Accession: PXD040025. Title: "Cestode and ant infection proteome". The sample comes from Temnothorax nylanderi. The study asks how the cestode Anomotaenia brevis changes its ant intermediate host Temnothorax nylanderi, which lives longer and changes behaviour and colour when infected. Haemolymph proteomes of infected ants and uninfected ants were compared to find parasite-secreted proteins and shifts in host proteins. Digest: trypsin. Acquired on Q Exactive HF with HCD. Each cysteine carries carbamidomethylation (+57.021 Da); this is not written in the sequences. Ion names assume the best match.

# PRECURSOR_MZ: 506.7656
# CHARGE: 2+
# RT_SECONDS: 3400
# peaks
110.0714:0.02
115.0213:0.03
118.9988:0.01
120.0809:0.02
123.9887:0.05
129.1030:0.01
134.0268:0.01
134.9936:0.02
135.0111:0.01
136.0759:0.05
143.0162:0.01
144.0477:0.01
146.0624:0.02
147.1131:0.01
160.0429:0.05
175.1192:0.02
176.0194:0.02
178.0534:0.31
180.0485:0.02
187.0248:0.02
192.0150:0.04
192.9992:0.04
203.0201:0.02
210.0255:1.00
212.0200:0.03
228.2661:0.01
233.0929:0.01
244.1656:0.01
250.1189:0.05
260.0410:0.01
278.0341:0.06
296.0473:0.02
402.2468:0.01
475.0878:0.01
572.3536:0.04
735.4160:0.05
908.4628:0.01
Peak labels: y1 (175.1192); y4 (402.2468); y6 (572.3536); y7 (735.4160); a2 (250.1189); imm(Y) (136.0759)
Suggested sequence: NYYGIAGVR
Posterior probability: 0.90
Alternative assignments: nothing close
PTMs: none
Formula: C46H69N13O13
Monoisotopic mass: 1011.5138 Da
Stretches of unproven order: N1-Y2, G4-I5, A6-V8